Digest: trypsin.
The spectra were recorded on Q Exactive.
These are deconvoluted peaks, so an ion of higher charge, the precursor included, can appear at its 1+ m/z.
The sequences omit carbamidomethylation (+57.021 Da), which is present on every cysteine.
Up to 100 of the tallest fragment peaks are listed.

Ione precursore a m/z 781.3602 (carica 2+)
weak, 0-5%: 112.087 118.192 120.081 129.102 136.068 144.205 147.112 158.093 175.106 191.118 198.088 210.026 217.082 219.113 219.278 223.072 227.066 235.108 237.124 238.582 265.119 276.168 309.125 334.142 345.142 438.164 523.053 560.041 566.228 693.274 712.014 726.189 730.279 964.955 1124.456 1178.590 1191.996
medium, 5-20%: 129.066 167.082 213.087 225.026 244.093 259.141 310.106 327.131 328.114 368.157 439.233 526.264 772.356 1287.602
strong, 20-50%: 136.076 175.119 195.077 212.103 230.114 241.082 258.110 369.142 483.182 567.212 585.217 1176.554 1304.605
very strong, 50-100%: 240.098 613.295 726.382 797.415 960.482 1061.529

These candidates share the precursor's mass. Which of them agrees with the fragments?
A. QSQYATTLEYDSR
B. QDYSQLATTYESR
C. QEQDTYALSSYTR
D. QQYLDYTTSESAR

Result: C, QEQDTYALSSYTR. Ion types: b and y; matched: 1 for A, 2 for B, 12 for C and 1 for D.

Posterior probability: 0.99
Peaks accounted for:
* 112.087 = R-NH3 immonium
* 136.076 = Y immonium
* 158.093 = y(1)-NH3
* 175.119 = y(1)
* 217.082 = int(DT)
* 230.114 = a(2)
* 235.108 = int(YA)
* 237.124 = int(TY-CO)
* 240.098 = b(2)-H2O
* 241.082 = b(2)-NH3
* 244.093 = int(QD)
* 258.110 = b(2)
* 259.141 = y(2)-NH3
* 265.119 = int(TY)
* 276.168 = y(2)
* 327.131 = int(QDT-H2O)
* 345.142 = int(QDT)
* 368.157 = b(3)-H2O
* 369.142 = b(3)-NH3
* 439.233 = y(3)
* 483.182 = b(4)-H2O
* 526.264 = y(4)
* 585.217 = b(5)-NH3
* 613.295 = y(5)
* 726.382 = y(6)
* 772.356 = precursor-H2O^2+
* 797.415 = y(7)
* 960.482 = y(8)
* 1061.529 = y(9)
* 1176.554 = y(10)
* 1287.602 = y(11)-NH3
* 1304.605 = y(11)